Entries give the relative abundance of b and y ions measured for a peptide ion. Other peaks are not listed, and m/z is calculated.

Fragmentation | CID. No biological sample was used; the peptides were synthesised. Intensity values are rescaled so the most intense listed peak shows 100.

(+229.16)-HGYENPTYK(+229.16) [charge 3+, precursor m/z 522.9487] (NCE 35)
<pre>
212.629  2% (b2^2)
270.173  4% (y2^2)
294.161  6% (b3^2)
320.697  1% (y3^2)
358.682  7% (b4^2)
367.229  5% (b1)
369.223  100% (y4^2)
376.276  83% (y1)
415.703  65% (b5^2)
424.251  6% (b2)
426.245  18% (y5^2)
464.230  30% (b6^2)
490.766  47% (y6^2)
514.754  92% (b7^2)
539.339  79% (y2)
572.298  7% (y7^2)
587.314  64% (b3)
596.285  13% (b8^2)
600.809  5% (y8^2)
640.387  14% (y3)
716.357  15% (b4)
737.440  22% (y4)
830.399  49% (b5)
851.482  1% (y5)
</pre>

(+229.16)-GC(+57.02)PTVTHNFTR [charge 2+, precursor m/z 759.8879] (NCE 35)
<pre>
276.167  2% (y2)
287.192  19% (b1)
337.672  4% (y5^2)
388.196  1% (y6^2)
423.235  10% (y3)
447.222  71% (b2)
488.254  3% (y8^2)
491.753  13% (b7^2)
537.278  21% (y4)
544.275  3% (b3)
548.774  66% (b8^2)
616.796  9% (y10^2)
622.308  40% (b9^2)
645.323  23% (b4)
672.832  17% (b10^2)
674.337  23% (y5)
744.391  48% (b5)
775.385  33% (y6)
845.439  33% (b6)
874.453  14% (y7)
975.501  12% (y8)
982.498  18% (b7)
1072.553  100% (y9)
1096.541  10% (b8)
1232.584  16% (y10)
1243.609  7% (b9)
1344.657  11% (b10)
</pre>

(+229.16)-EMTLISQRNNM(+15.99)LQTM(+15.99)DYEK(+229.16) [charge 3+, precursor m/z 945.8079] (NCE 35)
<pre>
376.276  4% (y1)
668.382  12% (y3)
704.385  2% (b4)
817.469  4% (b5)
838.937  2% (b12^2)
902.432  2% (y12^2)
902.966  100% (b13^2)
904.501  4% (b6)
1084.521  8% (b16^2)
1230.574  2% (b18^2)
</pre>

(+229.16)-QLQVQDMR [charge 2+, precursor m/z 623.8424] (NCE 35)
<pre>
306.159  67% (y2)
358.229  7% (b1)
471.313  5% (b2)
549.245  2% (y4)
599.371  9% (b3)
648.313  1% (y5)
698.440  7% (b4)
776.372  3% (y6)
826.498  6% (b5)
889.456  7% (y7)
941.525  100% (b6)
1072.566  4% (b7)
</pre>

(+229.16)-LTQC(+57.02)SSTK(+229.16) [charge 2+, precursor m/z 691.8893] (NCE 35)
<pre>
326.197  4% (y4^2)
343.254  49% (b1)
376.276  56% (y1)
406.213  4% (y5^2)
444.302  35% (b2)
470.242  2% (y6^2)
477.323  30% (y2)
520.766  9% (y7^2)
564.355  54% (y3)
572.361  35% (b3)
651.387  54% (y4)
732.391  21% (b4)
811.418  65% (y5)
819.423  16% (b5)
906.455  14% (b6)
939.477  32% (y6)
1007.503  14% (b7)
1040.524  100% (y7)
</pre>

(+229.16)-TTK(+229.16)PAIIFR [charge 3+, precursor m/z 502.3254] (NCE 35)
<pre>
175.119  17% (y1)
322.187  3% (y2)
331.218  5% (b1)
358.726  3% (y6^2)
395.265  40% (b3^2)
432.266  3% (b2)
435.271  3% (y3)
479.310  44% (b5^2)
535.852  90% (b6^2)
537.355  10% (y7^2)
548.355  3% (y4)
587.879  16% (y8^2)
592.394  100% (b7^2)
619.393  2% (y5)
665.929  62% (b8^2)
716.445  27% (y6)
789.523  2% (b3)
</pre>

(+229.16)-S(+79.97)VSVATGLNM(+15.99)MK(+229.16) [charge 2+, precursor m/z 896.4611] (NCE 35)
<pre>
376.276  45% (y1)
397.169  23% (b1)
469.754  4% (y6^2)
496.237  5% (b2)
507.316  10% (y2)
583.269  6% (b3)
605.330  4% (y9^2)
648.846  4% (y10^2)
654.352  29% (y3)
682.337  17% (b4)
698.380  3% (y11^2)
753.375  42% (b5)
768.395  41% (y4)
854.422  23% (b6)
881.479  26% (y5)
911.444  4% (b7)
938.500  51% (y6)
1024.528  21% (b8)
1039.548  48% (y7)
1110.585  100% (y8)
1138.571  8% (b9)
1209.653  26% (y9)
1285.606  3% (b10)
1296.685  32% (y10)
1395.754  20% (y11)
1416.647  21% (b11)
</pre>

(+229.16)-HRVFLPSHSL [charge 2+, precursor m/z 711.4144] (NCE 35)
<pre>
356.193  11% (y3)
367.229  4% (b1)
441.779  7% (b5^2)
443.225  3% (y4)
490.306  11% (b6^2)
523.330  12% (b2)
528.303  1% (y9^2)
533.822  10% (b7^2)
540.278  47% (y5)
602.351  100% (b8^2)
622.399  13% (b3)
645.867  67% (b9^2)
653.362  15% (y6)
769.467  19% (b4)
800.430  4% (y7)
882.551  95% (b5)
899.499  4% (y8)
979.604  5% (b6)
1055.600  9% (y9)
1066.636  17% (b7)
1203.695  2% (b8)
</pre>

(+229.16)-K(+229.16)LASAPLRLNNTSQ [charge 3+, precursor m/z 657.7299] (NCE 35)
<pre>
234.108  7% (y2)
294.218  26% (b1^2)
350.760  39% (b2^2)
386.278  48% (b3^2)
416.717  1% (y7^2)
429.794  77% (b4^2)
449.199  2% (y4)
465.313  72% (b5^2)
513.839  21% (b6^2)
557.304  3% (y10^2)
563.242  2% (y5)
570.381  76% (b7^2)
587.428  13% (b1)
600.820  7% (y11^2)
636.339  41% (y12^2)
692.881  1% (y13^2)
700.512  3% (b2)
704.974  5% (b9^2)
761.995  16% (b10^2)
771.549  9% (b3)
819.017  39% (b11^2)
832.427  6% (y7)
858.581  7% (b4)
869.541  49% (b12^2)
913.057  100% (b13^2)
929.618  11% (b5)
945.511  6% (y8)
1026.671  3% (b6)
1042.564  47% (y9)
1113.601  10% (y10)
1139.755  2% (b7)
1200.633  24% (y11)
1271.670  8% (y12)
1384.754  7% (y13)
</pre>

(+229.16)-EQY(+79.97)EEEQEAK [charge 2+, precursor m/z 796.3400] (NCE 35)
<pre>
347.193  12% (y3)
359.213  16% (b1)
367.172  2% (y6^2)
431.693  2% (y7^2)
475.251  22% (y4)
487.271  18% (b2)
553.208  2% (y8^2)
604.294  25% (y5)
617.237  6% (y9^2)
730.301  56% (b3)
733.336  83% (y6)
859.344  76% (b4)
862.379  5% (y7)
988.386  85% (b5)
1105.409  7% (y8)
1117.429  100% (b6)
1233.467  3% (y9)
1245.487  44% (b7)
1374.530  80% (b8)
1445.567  26% (b9)
</pre>

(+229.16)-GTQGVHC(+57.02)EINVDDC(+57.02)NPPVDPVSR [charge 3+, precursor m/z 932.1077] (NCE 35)
<pre>
405.227  7% (b6^2)
433.740  9% (y8^2)
458.272  80% (y4)
485.242  7% (b7^2)
516.298  3% (b3)
573.299  26% (y5)
606.306  32% (b9^2)
663.327  38% (b10^2)
672.367  23% (y6)
712.861  42% (b11^2)
769.420  23% (y7)
809.447  20% (b6)
827.888  32% (b13^2)
848.902  7% (y15^2)
866.473  100% (y8)
964.925  94% (b15^2)
969.477  3% (b7)
980.516  14% (y9)
1098.520  7% (b8)
1111.502  29% (y19^2)
1140.547  17% (y10)
1211.604  10% (b9)
1255.574  16% (y11)
1310.602  3% (b22^2)
1325.647  4% (b10)
1370.600  26% (y12)
1424.715  4% (b11)
1469.669  6% (y13)
1539.742  4% (b12)
1583.712  12% (y14)
1654.769  3% (b13)
1696.796  3% (y15)
1825.839  1% (y16)
1928.843  10% (b15)
</pre>

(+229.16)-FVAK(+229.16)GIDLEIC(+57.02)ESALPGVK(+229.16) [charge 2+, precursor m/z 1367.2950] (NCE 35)
<pre>
475.344  5% (y2)
476.307  4% (b2)
532.366  4% (y3)
547.344  5% (b3)
629.418  100% (y4)
716.434  4% (b9^2)
742.502  14% (y5)
813.540  3% (y6)
852.992  2% (b11^2)
900.572  14% (y7)
904.602  10% (b4)
915.498  2% (y15^2)
917.513  5% (b12^2)
961.029  3% (b13^2)
961.624  7% (b5)
996.547  9% (b14^2)
1029.614  5% (y8)
1053.089  16% (b15^2)
1074.708  16% (b6)
1094.127  8% (y16^2)
1101.616  5% (b16^2)
1129.645  14% (y17^2)
1130.127  6% (b17^2)
1179.179  14% (y18^2)
1179.661  8% (b18^2)
1189.734  98% (b7)
1302.819  74% (b8)
1431.861  35% (b9)
1544.945  62% (b10)
1659.882  13% (y13)
1704.976  3% (b11)
1772.967  2% (y14)
1829.988  12% (y15)
1834.018  16% (b12)
1921.051  7% (b13)
1992.088  27% (b14)
</pre>

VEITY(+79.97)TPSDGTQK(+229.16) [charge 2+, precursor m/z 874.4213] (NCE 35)
<pre>
342.202  5% (b3)
376.276  17% (y1)
443.250  5% (b4)
481.261  2% (y7^2)
504.334  6% (y2)
605.382  4% (y3)
653.300  3% (y9^2)
662.403  19% (y4)
686.280  26% (b5)
703.824  10% (y10^2)
760.366  43% (y11^2)
777.430  11% (y5)
787.327  35% (b6)
824.887  9% (y12^2)
864.462  4% (y6)
884.380  2% (b7)
961.515  100% (y7)
971.412  3% (b8)
1062.563  65% (y8)
1086.439  9% (b9)
1143.461  3% (b10)
1244.508  4% (b11)
1305.593  10% (y9)
1372.567  6% (b12)
1406.640  8% (y10)
1519.724  1% (y11)
</pre>